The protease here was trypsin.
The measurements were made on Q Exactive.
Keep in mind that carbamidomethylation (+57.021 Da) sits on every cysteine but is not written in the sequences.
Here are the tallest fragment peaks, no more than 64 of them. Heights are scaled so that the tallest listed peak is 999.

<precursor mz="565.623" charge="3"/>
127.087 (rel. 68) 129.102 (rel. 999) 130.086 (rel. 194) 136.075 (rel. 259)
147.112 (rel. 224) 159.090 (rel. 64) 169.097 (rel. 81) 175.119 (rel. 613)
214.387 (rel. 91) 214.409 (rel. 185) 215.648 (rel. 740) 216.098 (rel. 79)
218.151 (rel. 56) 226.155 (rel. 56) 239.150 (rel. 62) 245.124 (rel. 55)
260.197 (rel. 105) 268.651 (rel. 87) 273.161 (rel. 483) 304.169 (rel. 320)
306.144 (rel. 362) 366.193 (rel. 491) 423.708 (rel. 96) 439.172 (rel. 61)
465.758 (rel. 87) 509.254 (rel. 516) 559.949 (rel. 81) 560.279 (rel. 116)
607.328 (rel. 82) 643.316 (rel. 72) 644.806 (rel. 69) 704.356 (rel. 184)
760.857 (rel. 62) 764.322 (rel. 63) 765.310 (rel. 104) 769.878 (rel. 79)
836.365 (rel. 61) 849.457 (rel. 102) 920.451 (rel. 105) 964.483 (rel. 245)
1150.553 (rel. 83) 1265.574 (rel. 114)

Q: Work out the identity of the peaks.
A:
| m/z | ion |
|---|---|
| 175.119 | y1 +R |
| 215.648 | y3++ +VR |
| 273.161 | y4++ +D |
| 366.193 | y6++ +AD |
| 423.708 | y7++ +D |
| 644.806 | y11++ |
| 769.878 | y13++ +LH |
| 268.651 | b4++ |
| 607.328 | b5 +A |
| 304.169 | b5++ |
| 849.457 | b7 +LE |
| 964.483 | b8 +D |
| 1150.553 | b10 +AD |
| 1265.574 | b11 +D |
| 643.316 | y5-NH3 |
| 127.087 | b2-NH3++ |
| 509.254 | b9-H2O++ |
| 559.949 | p-NH3+++ |
| 560.279 | p-NH3+++ 13C |

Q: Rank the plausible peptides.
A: RLHEALEDADDVRR (almost certain)

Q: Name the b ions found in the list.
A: b4, b5, b7, b8, b10 and b11.

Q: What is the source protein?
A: Myosin motor domain-containing protein (DPMN_000729, A0A9D4MHX9), residues 1703 to 1716.

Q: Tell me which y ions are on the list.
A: y1, y3, y4, y6, y7, y11 and y13.